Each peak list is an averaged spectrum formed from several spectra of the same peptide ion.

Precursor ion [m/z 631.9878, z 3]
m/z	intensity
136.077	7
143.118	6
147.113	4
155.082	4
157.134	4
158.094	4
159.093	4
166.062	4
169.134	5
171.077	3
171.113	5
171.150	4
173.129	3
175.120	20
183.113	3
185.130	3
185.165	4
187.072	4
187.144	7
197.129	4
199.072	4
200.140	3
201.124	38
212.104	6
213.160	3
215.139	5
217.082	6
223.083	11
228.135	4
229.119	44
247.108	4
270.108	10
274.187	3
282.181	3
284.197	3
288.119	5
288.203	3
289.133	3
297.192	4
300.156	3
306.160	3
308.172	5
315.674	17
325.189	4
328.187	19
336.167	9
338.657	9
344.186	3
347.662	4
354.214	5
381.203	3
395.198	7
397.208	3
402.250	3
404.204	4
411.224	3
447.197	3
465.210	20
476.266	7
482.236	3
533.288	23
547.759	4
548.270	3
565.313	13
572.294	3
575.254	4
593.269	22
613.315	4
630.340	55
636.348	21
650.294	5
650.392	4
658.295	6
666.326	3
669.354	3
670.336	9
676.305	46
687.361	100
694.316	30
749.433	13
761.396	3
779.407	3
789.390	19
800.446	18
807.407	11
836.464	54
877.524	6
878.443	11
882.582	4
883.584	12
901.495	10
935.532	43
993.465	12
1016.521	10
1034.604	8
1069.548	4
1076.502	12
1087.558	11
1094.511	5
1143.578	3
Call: [+27.9949]-HGLEQTIADTLGPGGIMR (99%)
Mods: formylation on the N-terminus
Calculated monoisotopic mass: 1892.9414 Da
Intensity explained: 63%
Bond coverage: 16 of 17
From protein: Alpha-galactosidase (melA, P06720)
Organism: Escherichia coli
Order not shown by the fragments: G15-I16
Fragment matches: y1 +R at 175.120; y2 +M at 306.160; y4 +GI at 476.266; y5 +G at 533.288; y6 +P at 630.340; y6++ at 315.674; y7 +G at 687.361; y7++ at 344.186; y8 +L at 800.446; y9 +T at 901.495; y10 +D at 1016.521; y11 +A at 1087.558; b1 +[+27.9949]-H at 166.062; b2 +G at 223.083; b3 +L at 336.167; b4 +E at 465.210; b5 +Q at 593.269; b6 +T at 694.316; b6++ at 347.662; b7 +I at 807.407; b7++ at 404.204; b8 +A at 878.443; b9 +D at 993.465; b10 +T at 1094.511; b10++ at 547.759; y1-NH3 at 158.094; y2-NH3 at 289.133; y6-NH3 at 613.315; y7-NH3 at 670.336; y11-H2O at 1069.548; b4-H2O at 447.197; b5-H2O at 575.254; b6-H2O at 676.305; b6-H2O++ at 338.657; b7-H2O at 789.390; b7-H2O++ at 395.198; b10-H2O at 1076.502; a3 at 308.172; a6 at 666.326; a7 at 779.407; int(GL-CO) at 143.118; int(GP) at 155.082; int(IA-CO) at 157.134; int(GL) at 171.113; int(IA) at 185.130; int(AD) at 187.072; int(TI-CO) at 187.144; int(TI-H2O) at 197.129; int(DT-H2O) at 199.072; int(GPG) at 212.104; int(TI) at 215.139; int(DT) at 217.082; int(GGI) at 228.135; int(ADT-H2O) at 270.108; int(ADT) at 288.119; int(GLE) at 300.156; int(LGPG) at 325.189; b10++ isotope at 548.270

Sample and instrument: The sample is from Escherichia coli. Precursors were fragmented using HCD.